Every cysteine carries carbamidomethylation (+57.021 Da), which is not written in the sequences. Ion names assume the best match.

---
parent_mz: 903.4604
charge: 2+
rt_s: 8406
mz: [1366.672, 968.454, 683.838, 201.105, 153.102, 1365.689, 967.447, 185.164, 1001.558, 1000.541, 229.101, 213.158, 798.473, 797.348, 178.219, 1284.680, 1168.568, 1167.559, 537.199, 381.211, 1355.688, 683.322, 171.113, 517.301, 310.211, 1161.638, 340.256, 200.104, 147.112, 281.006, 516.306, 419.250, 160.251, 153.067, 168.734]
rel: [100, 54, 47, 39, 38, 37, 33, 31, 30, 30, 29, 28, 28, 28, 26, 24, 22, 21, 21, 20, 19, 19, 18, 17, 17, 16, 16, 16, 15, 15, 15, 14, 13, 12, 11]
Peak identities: 147.11 -> y1 | 185.16 -> a2 | 213.16 -> b2 | 310.21 -> b3 | 537.20 -> y4 | 797.35 -> y6 | 967.45 -> y8 | 1167.56 -> y10 | 1168.57 -> y10 13C | 1365.69 -> y12
Candidate: VLPMPTSIGIFLDCDK (very high, 99%)
Molecular formula: C81H132N18O24S2 | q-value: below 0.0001 | Species: Homo sapiens | Observed mass: 1804.906 Da | Residues the ladder does not order: V1-L2, P5-T6, S7-I8, G9-I10, F11-L12, D13-D15

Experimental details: The sample was obtained from Homo sapiens. Conditions of this sample: material: retinal pigment epithelium, organelle-enriched fraction; clinical group: no AMD (Minnesota Grading System stage 1). Proteins were digested with trypsin. MS/MS acquired on Orbitrap Fusion Lumos.